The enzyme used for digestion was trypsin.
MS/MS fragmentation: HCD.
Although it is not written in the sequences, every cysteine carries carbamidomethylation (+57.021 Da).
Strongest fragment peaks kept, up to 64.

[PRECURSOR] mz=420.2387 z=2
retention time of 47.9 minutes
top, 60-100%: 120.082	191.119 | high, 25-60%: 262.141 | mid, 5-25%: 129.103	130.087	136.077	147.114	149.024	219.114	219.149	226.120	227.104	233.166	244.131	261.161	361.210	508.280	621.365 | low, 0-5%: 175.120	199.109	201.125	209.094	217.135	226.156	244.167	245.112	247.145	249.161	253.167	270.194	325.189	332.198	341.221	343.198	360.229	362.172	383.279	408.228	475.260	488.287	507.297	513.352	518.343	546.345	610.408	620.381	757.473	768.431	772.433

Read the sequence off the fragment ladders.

Neutral precursor mass: 838.463 Da, from m/z 420.2387 at charge 2+.

Beginning at water plus a proton (19.018), read the y ions from the C-terminus:
y1 147.114: +128.096 = K
y2 262.141: +115.027 = possibly D
y3 361.210: +99.069 = V
y4 508.280: +147.070 = F
y5 621.365: +113.085 = L/I
y6 768.431: +147.066 = F
How far from the last y ion to MH+? 71.04 = A

b ladder, starting at 1.007 for a proton, read from the N-terminus:
b2 219.114: +218.107 = a gap consistent with A + F
b3 332.198: +113.084 = L/I

Result: AFLFV[115.027]K, incomplete where a mass is shown. L = Leu or Ile.

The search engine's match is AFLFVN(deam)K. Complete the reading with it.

N(deam) accounts for the 115.027 gap (calc. 115.027).
Calculated mass 838.459 Da; observed 838.463 Da.

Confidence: confident
Peak identities: 120.08 [Imm-F] | 191.12 [a2] | 262.14 [y2] | 621.37 [y5] | 261.16 [FL internal] | 233.17 [FL-CO internal] | 508.28 [y4] | 219.11 [b2] | 361.21 [y3] | 147.11 [y1] | 129.10 [y1-H2O] | 130.09 [y1-NH3] | 244.13 [y2-H2O] | 219.15 [FV-CO internal] | 247.15 [FV internal] | 360.23 [LFV internal] | 475.26 [LFVN(deam) internal] | 362.17 [FVN(deam) internal] | 245.11 [y2-NH3] | 768.43 [y6] | 507.30 [FLFV internal] | 343.20 [y3-H2O] | 408.23 [FLF internal] | 332.20 [b3]